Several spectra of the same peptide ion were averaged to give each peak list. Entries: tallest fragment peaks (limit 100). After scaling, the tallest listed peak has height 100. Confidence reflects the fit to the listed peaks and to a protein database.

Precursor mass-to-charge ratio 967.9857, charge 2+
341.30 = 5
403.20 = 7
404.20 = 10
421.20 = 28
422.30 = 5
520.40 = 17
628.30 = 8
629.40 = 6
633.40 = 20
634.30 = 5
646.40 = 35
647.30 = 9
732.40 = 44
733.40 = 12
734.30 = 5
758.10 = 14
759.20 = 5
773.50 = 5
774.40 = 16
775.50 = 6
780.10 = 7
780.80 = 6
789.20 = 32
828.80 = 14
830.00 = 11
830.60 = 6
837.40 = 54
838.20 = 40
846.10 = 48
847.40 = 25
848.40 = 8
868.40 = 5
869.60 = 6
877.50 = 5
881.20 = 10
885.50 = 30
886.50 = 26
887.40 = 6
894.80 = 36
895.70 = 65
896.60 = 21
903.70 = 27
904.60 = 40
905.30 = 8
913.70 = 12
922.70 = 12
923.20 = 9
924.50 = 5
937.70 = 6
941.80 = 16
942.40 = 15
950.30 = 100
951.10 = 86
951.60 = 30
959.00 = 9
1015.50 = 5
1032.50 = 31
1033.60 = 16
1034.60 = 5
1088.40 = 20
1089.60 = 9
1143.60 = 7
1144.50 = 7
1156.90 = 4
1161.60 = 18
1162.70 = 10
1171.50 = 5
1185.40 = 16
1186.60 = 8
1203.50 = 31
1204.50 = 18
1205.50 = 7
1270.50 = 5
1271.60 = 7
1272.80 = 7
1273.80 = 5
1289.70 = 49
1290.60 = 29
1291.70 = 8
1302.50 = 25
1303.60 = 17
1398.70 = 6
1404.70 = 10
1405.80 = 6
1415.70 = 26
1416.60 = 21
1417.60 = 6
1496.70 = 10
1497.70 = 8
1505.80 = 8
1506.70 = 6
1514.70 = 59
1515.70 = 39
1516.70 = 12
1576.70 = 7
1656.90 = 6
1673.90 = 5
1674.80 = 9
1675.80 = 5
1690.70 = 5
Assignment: FPNATDKEGKDVLVC[+57.0215]NK (high)
Calculated monoisotopic mass: 1933.9568 Da
Backbone bonds with an ion: 13 of 16
Protein's organism: Gallus gallus
Fragment annotation:
421.20 → y3
633.40 → y5
732.40 → y6
847.40 → y7
1032.50 → y9
1161.60 → y10
1289.70 → y11
1404.70 → y12
1505.80 → y13
1576.70 → y14
789.20 → y14++
1690.70 → y15
846.10 → y15++
646.40 → b6
774.40 → b7
1088.40 → b10
1203.50 → b11
1302.50 → b12
1415.70 → b13
1514.70 → b14
758.10 → b14++
1674.80 → b15
403.20 → y3-H2O
404.20 → y3-NH3
1015.50 → y9-NH3
1143.60 → y10-H2O
1271.60 → y11-H2O
1673.90 → y15-NH3
628.30 → b6-H2O
942.40 → b9-H2O
1398.70 → b13-NH3
1496.70 → b14-H2O
1656.90 → b15-H2O
885.50 → y16-H2O++ or b8-H2O
894.80 → y16++ or b16++
959.00 → prec-H2O++
422.30 → y3 M+1
634.30 → y5 M+1
647.30 → b6 M+1
733.40 → y6 M+1
775.50 → b7 M+1
848.40 → y7 M+1
1033.60 → y9 M+1
1089.60 → b10 M+1
1162.70 → y10 M+1
1204.50 → b11 M+1
1290.60 → y11 M+1
1303.60 → b12 M+1
1405.80 → y12 M+1
1416.60 → b13 M+1
1506.70 → y13 M+1
1515.70 → b14 M+1
1675.80 → b15 M+1

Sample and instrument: Sample: Gallus gallus. The technique used to fragment the peptides was CID. Expect fragment mass errors of up to 0.5 m/z.